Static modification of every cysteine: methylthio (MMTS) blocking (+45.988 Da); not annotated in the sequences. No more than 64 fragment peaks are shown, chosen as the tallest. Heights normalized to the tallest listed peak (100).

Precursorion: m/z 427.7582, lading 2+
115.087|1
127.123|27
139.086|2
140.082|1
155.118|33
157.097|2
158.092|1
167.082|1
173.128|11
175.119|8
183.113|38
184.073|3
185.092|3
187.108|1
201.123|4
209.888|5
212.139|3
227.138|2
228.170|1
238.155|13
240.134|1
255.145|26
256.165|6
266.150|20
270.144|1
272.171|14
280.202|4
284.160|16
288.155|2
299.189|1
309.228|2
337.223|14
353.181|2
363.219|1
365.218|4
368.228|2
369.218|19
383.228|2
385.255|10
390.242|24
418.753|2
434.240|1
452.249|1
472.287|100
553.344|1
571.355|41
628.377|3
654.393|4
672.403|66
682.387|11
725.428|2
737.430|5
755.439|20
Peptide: SPVVSLPR - weak, 50%; else SPVVLSPR - very weak, 25%; else other - very weak, 25%
Assigned peaks (first sequence): 157.097: a2 | 158.092: y1-NH3 | 167.082: b2-H2O | 173.128: internal SL-CO | 175.119: y1 | 183.113: internal SL-H2O | 185.092: b2 | 187.108: internal VS | 201.123: internal SL | 255.145: y2-NH3 | 256.165: a3 | 266.150: b3-H2O | 272.171: y2 | 284.160: b3 | 365.218: b4-H2O | 368.228: y3-NH3 | 383.228: b4 | 385.255: y3 | 418.753: p-H2O 2+ | 452.249: b5-H2O | 472.287: y4 | 553.344: y5-H2O | 571.355: y5

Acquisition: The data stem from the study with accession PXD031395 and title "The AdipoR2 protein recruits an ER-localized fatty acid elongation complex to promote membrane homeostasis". Organisms in this study: Caenorhabditis elegans and Homo sapiens. Conditions of this sample: strain: HEK293; material: cells; genotype: HA::AdipoR2 stable expression; extract: anti-HA immunoprecipitate; method: Q Exactive HF, HCD. Peptides were generated by digestion with trypsin. Fragmentation method: HCD.